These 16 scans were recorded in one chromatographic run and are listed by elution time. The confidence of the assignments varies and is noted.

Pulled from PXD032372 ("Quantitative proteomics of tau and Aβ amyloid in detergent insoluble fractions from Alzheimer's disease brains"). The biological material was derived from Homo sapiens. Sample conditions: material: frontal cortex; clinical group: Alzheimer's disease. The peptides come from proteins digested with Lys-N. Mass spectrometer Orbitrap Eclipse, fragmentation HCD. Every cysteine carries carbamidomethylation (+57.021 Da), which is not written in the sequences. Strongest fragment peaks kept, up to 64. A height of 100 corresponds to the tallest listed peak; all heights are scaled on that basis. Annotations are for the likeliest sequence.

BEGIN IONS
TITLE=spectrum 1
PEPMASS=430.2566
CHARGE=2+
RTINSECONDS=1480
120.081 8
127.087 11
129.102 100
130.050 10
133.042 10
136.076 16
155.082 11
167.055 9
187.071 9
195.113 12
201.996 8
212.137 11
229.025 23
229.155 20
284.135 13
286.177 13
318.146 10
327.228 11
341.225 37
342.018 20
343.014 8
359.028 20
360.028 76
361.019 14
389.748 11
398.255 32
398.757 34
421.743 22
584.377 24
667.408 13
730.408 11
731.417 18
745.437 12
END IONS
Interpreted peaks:
229.155 → y2
286.177 → y3
584.377 → y6
731.417 → y7
212.137 → b2-CH4SO
398.255 → prec-CH4SO²⁺
421.743 → prec-NH3²⁺
ID: KM(ox)GLKGPL (prob. 70%) / KM(ox)KNLIP (prob. 15%) / other (prob. 15%)

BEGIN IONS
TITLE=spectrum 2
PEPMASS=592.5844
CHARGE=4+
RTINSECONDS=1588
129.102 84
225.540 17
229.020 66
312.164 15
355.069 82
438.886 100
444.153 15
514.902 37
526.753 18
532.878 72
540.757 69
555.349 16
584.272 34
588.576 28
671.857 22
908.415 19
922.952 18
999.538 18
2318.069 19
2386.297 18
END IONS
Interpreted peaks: nothing assigned
ID: no confident match

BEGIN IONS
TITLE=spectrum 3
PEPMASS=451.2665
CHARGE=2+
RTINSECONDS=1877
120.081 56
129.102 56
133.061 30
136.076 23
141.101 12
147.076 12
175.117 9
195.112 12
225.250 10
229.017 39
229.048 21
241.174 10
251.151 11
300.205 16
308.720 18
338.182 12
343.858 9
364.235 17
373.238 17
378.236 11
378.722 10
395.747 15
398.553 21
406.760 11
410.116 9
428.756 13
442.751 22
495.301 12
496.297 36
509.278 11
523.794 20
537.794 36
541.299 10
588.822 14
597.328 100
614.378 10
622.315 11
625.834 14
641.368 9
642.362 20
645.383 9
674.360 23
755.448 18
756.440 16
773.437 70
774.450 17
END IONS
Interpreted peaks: nothing assigned
ID: none found

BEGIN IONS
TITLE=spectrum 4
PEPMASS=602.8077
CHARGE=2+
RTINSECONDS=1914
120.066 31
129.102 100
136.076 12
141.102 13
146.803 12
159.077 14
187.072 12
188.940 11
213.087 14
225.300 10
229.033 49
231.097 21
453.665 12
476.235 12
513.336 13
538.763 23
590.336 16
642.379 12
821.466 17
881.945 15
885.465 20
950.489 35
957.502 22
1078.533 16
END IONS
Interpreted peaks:
120.066 → y1
513.336 → b5
642.379 → b6
885.465 → b8
231.097 → y2-H2O
ID: KLTVAENEAET (prob. 90%)
Molecular formula: C50H85N13O21
Intensity explained: 19%
Cleavages seen: 4 of 10
Organism: Homo sapiens

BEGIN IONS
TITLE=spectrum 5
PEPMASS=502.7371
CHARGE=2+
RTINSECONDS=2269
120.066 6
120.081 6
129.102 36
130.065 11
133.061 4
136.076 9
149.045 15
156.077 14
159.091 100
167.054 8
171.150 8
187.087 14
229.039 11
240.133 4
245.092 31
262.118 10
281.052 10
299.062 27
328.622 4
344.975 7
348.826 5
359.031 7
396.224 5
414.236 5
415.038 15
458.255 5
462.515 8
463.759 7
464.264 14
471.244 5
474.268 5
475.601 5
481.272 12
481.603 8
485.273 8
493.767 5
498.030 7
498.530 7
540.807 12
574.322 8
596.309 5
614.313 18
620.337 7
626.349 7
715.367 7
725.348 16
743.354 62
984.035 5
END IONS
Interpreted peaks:
262.118 → y2
414.236 → b4
485.273 → b5
614.313 → b6
743.354 → b7
396.224 → b4-H2O
725.348 → b7-H2O
159.091 → imm. W
ID: KGVEAEEWG (prob. 95%)
Molecular formula: C44H65N11O16
Intensity explained: 36%
Cleavages seen: 4 of 8
Organism: Homo sapiens

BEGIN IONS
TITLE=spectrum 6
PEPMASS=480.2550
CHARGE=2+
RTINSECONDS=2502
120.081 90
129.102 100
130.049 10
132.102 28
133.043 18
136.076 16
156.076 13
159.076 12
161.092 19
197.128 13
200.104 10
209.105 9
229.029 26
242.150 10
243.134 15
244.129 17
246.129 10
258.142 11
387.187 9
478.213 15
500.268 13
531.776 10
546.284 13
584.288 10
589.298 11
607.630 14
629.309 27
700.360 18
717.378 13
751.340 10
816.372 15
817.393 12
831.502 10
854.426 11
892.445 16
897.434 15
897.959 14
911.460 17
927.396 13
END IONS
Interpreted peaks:
132.102 → y1
258.142 → b2
387.187 → b3
500.268 → b4
629.309 → b5
700.360 → b6
242.150 → y2-H2O
243.134 → y2-NH3
ID: KEEIEAQI (prob. 95%)
Molecular formula: C41H70N10O16
Intensity explained: 18%
Cleavages seen: 6 of 7
Organism: Homo sapiens

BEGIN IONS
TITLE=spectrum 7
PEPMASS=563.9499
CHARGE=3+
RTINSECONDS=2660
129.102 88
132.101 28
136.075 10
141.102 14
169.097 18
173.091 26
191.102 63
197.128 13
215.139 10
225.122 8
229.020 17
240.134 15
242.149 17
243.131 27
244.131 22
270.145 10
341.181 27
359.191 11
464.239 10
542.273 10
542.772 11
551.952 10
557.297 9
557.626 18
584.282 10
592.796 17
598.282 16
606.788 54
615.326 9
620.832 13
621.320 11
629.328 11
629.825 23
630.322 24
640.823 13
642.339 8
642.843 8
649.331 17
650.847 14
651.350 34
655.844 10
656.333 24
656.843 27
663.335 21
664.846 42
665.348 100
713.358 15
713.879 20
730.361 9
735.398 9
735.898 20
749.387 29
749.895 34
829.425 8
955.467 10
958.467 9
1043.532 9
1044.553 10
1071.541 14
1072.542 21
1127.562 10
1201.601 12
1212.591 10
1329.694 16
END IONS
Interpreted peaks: nothing assigned
ID: no reliable match

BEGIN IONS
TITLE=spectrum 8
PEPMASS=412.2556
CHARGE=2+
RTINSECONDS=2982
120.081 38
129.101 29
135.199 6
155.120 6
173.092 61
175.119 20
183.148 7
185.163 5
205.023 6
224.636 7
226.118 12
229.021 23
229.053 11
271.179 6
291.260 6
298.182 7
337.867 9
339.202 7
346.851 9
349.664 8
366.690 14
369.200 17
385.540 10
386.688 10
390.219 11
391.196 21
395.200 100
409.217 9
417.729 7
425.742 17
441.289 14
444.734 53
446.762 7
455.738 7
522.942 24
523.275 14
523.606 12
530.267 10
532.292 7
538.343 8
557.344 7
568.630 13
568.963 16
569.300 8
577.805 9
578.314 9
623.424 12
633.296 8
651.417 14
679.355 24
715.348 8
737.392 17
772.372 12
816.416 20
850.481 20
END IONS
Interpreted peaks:
173.092 → y2
271.179 → b3
441.289 → b5
538.343 → b6
651.417 → b7
ID: KAALGPLGP (prob. 55%) / other (prob. 45%)

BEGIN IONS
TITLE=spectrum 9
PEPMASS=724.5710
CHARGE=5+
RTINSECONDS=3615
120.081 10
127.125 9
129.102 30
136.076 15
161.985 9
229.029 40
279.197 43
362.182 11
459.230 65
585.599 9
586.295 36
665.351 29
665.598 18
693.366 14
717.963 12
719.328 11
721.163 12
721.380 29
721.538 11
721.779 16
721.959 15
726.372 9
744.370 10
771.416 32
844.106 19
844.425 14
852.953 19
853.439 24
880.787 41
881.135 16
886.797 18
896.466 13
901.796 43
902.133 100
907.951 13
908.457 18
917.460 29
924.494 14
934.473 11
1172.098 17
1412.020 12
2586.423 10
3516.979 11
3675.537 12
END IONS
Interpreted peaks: nothing assigned
ID: no confident match

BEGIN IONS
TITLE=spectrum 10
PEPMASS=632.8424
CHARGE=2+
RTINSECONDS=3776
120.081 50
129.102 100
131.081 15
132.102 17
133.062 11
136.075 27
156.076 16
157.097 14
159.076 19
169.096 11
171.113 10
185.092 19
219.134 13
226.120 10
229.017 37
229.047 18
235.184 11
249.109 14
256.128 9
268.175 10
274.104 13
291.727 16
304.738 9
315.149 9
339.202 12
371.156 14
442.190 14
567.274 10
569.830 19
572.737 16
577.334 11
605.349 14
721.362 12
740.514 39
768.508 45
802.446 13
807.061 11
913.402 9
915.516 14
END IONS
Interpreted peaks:
249.109 → y2
577.334 → b5
802.446 → b7
915.516 → b8
136.075 → imm. Y
ID: KATYLPQLTTE (prob. 90%)
Molecular formula: C57H93N13O19
Intensity explained: 11%
Cleavages seen: 4 of 10
Organism: Homo sapiens

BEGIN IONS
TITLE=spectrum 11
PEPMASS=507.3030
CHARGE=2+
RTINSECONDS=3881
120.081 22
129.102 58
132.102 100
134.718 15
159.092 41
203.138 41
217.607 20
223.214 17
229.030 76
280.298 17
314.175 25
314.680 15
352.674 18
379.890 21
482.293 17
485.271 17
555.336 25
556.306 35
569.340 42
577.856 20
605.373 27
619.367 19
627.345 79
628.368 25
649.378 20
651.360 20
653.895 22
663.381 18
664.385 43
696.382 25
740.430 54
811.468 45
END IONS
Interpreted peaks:
132.102 → y1
203.138 → y2
556.306 → b5
627.345 → b6
314.175 → b6²⁺
740.430 → b7
811.468 → b8
ID: KDVNVAIAAI (prob. 95%)
Molecular formula: C45H80N12O14
Intensity explained: 37%
Cleavages seen: 5 of 9
Organism: Homo sapiens

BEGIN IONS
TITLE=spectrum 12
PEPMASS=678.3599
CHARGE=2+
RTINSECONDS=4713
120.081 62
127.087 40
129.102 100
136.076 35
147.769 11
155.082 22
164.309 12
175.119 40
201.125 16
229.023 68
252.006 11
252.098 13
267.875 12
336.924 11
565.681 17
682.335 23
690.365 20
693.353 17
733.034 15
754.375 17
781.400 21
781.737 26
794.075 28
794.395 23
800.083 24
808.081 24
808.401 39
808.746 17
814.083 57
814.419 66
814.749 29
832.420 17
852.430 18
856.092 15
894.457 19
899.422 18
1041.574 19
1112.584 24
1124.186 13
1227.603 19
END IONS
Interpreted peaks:
682.335 → y5
781.400 → y6
1041.574 → y8
1112.584 → y9
1227.603 → y10
120.081 → imm. F
ID: KDAFLVFRSLC (prob. 90%)
Molecular formula: C62H98N16O16S
Intensity explained: 16%
Cleavages seen: 5 of 10

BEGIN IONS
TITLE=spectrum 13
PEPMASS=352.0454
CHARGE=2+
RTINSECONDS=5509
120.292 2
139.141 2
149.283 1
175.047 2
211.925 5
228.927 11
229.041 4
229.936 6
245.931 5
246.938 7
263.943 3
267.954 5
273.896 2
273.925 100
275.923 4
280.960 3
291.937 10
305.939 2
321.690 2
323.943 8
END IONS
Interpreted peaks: nothing assigned
ID: no peptide assigned

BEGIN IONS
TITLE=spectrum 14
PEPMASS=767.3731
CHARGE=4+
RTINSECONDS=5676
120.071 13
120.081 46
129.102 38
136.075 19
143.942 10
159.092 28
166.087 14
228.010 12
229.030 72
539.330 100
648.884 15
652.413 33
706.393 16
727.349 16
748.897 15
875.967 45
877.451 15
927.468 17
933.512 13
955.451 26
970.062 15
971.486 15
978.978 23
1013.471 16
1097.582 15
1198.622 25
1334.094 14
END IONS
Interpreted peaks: nothing assigned
ID: unidentified

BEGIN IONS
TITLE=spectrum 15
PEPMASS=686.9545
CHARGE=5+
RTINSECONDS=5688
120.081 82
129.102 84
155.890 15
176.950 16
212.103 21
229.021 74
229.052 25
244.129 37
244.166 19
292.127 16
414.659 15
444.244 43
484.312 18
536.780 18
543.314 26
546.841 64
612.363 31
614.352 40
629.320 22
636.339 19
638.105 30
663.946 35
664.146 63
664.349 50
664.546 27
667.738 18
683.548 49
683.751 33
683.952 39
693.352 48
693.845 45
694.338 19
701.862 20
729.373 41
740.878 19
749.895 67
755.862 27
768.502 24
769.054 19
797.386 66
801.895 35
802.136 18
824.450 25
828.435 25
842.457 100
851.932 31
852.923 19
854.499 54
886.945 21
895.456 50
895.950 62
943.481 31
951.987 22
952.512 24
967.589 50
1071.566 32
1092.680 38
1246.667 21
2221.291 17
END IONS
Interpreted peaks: nothing assigned
ID: unidentified

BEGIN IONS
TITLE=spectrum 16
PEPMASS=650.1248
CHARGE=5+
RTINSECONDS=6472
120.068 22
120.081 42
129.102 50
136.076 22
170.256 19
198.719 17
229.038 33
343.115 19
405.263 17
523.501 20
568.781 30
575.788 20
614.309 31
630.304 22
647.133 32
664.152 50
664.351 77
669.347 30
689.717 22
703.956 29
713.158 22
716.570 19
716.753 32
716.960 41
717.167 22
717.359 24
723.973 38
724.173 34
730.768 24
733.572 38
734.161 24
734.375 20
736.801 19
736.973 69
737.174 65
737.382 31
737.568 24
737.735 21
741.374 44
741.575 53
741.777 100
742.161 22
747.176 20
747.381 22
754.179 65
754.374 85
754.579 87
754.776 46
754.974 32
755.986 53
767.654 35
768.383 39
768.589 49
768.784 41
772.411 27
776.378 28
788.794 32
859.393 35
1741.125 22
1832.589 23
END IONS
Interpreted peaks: nothing assigned
ID: unknown